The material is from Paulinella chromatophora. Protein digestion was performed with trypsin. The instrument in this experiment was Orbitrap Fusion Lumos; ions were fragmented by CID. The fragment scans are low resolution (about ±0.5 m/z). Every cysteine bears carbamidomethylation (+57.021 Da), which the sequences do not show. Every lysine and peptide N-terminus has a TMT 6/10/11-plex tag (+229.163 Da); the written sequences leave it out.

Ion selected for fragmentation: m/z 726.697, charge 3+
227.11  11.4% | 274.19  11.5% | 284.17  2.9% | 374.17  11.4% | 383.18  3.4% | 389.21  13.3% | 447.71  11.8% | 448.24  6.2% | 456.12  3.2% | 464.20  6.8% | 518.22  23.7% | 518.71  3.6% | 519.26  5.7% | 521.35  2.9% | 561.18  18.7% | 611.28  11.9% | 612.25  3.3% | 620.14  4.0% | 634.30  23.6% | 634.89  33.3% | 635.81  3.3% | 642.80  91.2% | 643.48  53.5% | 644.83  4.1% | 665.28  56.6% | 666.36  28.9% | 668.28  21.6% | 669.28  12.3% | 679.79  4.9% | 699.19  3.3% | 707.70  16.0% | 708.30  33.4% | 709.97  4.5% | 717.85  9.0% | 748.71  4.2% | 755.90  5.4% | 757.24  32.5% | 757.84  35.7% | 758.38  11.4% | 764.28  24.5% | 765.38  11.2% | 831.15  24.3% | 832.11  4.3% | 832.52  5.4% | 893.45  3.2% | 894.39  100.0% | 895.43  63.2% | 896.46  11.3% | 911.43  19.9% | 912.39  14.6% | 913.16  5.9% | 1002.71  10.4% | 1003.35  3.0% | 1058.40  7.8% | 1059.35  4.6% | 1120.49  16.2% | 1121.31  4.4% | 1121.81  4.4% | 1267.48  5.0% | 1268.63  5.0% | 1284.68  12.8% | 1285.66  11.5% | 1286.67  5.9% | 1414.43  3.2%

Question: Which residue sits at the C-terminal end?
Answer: Residue: arginine (R).

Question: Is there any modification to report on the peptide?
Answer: Modifications to report: none.

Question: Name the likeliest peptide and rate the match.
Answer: AYFGPEPEFFVFEDVR (99%)

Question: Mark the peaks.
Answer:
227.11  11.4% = n/a | 274.19  11.5% = y2 | 284.17  2.9% = n/a | 374.17  11.4% = n/a | 383.18  3.4% = n/a | 389.21  13.3% = y3 | 447.71  11.8% = n/a | 448.24  6.2% = n/a | 456.12  3.2% = y7++ | 464.20  6.8% = b2 | 518.22  23.7% = y4 | 518.71  3.6% = n/a | 519.26  5.7% = n/a | 521.35  2.9% = n/a | 561.18  18.7% = b8++ | 611.28  11.9% = b3 | 612.25  3.3% = b3 13C | 620.14  4.0% = n/a | 634.30  23.6% = n/a | 634.89  33.3% = n/a | 635.81  3.3% = n/a | 642.80  91.2% = y10++ | 643.48  53.5% = n/a | 644.83  4.1% = n/a | 665.28  56.6% = y5 | 666.36  28.9% = y5 13C | 668.28  21.6% = b4 | 669.28  12.3% = b4 13C | 679.79  4.9% = n/a | 699.19  3.3% = n/a | 707.70  16.0% = n/a | 708.30  33.4% = b10++ | 709.97  4.5% = n/a | 717.85  9.0% = n/a | 748.71  4.2% = n/a | 755.90  5.4% = y12++ | 757.24  32.5% = n/a | 757.84  35.7% = b11++ | 758.38  11.4% = n/a | 764.28  24.5% = y6 | 765.38  11.2% = n/a | 831.15  24.3% = b12++ | 832.11  4.3% = n/a | 832.52  5.4% = n/a | 893.45  3.2% = y7-H2O | 894.39  100.0% = b6 | 895.43  63.2% = n/a | 896.46  11.3% = n/a | 911.43  19.9% = y7 | 912.39  14.6% = y7 13C | 913.16  5.9% = n/a | 1002.71  10.4% = b15++ | 1003.35  3.0% = n/a | 1058.40  7.8% = y8 | 1059.35  4.6% = y8 13C | 1120.49  16.2% = b8 | 1121.31  4.4% = b8 13C | 1121.81  4.4% = n/a | 1267.48  5.0% = b9 | 1268.63  5.0% = b9 13C | 1284.68  12.8% = y10 | 1285.66  11.5% = y10 13C | 1286.67  5.9% = n/a | 1414.43  3.2% = n/a

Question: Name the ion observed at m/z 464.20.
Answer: You are looking at b2 at m/z 464.20, which corresponds to the first 2 residues (AY), charge 1+.

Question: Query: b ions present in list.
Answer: b2, b3, b4, b6, b8, b9, b10, b11, b12 and b15.

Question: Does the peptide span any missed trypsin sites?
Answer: None present.